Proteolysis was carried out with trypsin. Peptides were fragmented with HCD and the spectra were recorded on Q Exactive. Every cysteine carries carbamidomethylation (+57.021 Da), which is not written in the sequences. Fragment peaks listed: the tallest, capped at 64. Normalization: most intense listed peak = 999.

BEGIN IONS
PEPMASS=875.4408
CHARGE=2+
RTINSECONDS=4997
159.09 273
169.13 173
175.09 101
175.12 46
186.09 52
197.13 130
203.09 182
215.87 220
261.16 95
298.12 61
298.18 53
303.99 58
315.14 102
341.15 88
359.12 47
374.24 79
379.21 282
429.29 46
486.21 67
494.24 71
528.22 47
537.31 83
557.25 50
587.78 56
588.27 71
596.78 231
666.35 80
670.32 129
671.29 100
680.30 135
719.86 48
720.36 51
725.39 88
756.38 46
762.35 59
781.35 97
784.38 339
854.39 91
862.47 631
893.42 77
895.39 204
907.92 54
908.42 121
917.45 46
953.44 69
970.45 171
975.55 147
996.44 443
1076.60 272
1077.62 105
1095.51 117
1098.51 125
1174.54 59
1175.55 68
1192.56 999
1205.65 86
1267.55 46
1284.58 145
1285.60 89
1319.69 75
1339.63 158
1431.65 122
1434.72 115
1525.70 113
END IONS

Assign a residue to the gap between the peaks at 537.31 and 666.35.
Measured gap 129.04 versus residue mass 129.04: a match to glutamate (E).

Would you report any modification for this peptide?
No, none.

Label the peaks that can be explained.
261.16,y3 +GGK
374.24,y4 +L
537.31,y5 +Y
666.35,y6 +E
862.47,y8 +PV
975.55,y9 +L
1076.60,y10 +T
1205.65,y11 +E
1319.69,y12 +N
1434.72,y13 +D
203.09,b2 +AM
175.09,a2
359.12,internal-DNE

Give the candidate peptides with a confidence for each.
AMIDNETLPVEYLGGK
Assignment confidence: 99%

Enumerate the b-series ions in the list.
b2.

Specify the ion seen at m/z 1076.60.
The ion observed at m/z 1076.60 is y10. It represents the last 10 residues (TLPVEYLGGK), charge 1+.